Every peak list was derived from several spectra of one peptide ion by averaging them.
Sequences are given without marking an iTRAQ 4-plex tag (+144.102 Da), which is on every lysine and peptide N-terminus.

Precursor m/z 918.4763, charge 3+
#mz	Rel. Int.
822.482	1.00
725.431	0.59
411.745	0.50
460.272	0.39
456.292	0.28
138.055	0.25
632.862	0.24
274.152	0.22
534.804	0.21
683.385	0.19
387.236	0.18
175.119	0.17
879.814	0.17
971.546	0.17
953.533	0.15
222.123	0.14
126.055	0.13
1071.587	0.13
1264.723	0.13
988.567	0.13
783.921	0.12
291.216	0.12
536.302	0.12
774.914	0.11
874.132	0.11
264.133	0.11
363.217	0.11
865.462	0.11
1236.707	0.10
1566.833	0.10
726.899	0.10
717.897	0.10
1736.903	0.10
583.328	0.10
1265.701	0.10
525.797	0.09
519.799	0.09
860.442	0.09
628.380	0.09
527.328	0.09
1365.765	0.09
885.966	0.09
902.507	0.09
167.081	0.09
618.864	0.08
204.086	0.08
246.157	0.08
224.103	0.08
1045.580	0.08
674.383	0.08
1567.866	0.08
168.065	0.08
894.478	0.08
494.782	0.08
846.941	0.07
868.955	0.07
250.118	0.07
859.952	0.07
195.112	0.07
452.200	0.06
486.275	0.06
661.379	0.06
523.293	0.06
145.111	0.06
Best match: EIPRPFSPPVTSNTS[+79.9663]PPPTAPLAR
Assignment confidence: 98%
Competing matches: none in contention
Elemental formula: C118[13C]3H194N32[15N]O38P
Theoretical neutral mass: 2752.4071 Da
Cleavages seen: 17 of 23
Source protein: F-BAR domain only protein 2 (Fcho2, Q3UQN2)
Position in protein: 481-504
Identified fragments:
  145.11 tag ion
  175.12 y1
  195.11 int PP
  246.16 y2
  274.15 b1
  363.22 y7 2+
  387.24 b2
  411.75 y8 2+
  456.29 y4
  460.27 y9 2+
  486.28 b7 2+
  494.78 y10-H3PO4 2+
  525.80 b8-H2O 2+
  527.33 y5
  534.80 b8 2+
  583.33 b9 2+
  628.38 y6
  632.86 b10 2+
  674.38 b11-H2O 2+
  683.39 b11 2+
  717.90 b12-H2O 2+
  725.43 y7
  726.90 b12 2+
  774.91 b13-H2O 2+
  783.92 b13 2+
  822.48 y8
  868.96 b15-H3PO4 2+
  902.51 y9-NH3
  953.53 b7-H2O
  971.55 b7
  1236.71 a10
  1264.72 b10
  1365.77 b11
  1566.83 b13
  1736.90 b15-H3PO4

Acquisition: organism=Mus musculus. Note that fragmentation was by HCD.